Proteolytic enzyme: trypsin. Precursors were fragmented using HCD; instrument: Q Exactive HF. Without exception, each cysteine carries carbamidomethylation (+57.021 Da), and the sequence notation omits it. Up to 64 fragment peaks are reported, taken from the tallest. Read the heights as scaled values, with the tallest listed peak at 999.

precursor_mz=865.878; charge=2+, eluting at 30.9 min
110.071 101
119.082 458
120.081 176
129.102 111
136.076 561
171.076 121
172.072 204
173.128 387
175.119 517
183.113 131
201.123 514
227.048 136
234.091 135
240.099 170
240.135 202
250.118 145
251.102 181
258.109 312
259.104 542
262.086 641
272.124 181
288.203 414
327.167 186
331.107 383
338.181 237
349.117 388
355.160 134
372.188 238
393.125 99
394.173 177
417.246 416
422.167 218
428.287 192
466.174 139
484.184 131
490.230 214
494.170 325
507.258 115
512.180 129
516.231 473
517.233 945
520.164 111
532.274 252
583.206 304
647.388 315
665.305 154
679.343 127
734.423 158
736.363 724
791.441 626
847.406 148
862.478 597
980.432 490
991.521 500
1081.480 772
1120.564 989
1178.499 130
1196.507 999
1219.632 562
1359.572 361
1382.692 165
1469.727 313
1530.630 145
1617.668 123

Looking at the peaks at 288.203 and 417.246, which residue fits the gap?
Gap: 129.043 | Match: glutamate (E) | Residue mass: 129.043

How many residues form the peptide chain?
15 residues.

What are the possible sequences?
ISGNYDTDEGFDELR
Match confidence: 99%

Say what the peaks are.
immonium F = 120.081, immonium Y = 136.076, internal GN = 172.072, a2+ = 173.128, y1+ = 175.119, b2-H2O+ = 183.113, b2+ = 201.123, b3-H2O+ = 240.135, internal SGN = 259.104, y2+ = 288.203, b4-NH3+ = 355.160, b4+ = 372.188, y3+ = 417.246, internal SGNY = 422.167, y4+ = 532.274, y5+ = 679.343, y6+ = 736.363, y8+ = 980.432, y9+ = 1081.480, y10-H2O+ = 1178.499, y10+ = 1196.507, y11+ = 1359.572, y13+ = 1530.630, y14+ = 1617.668

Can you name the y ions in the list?
y1, y2, y3, y4, y5, y6, y8, y9, y10, y11, y13 and y14.

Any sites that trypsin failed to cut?
The peptide contains none.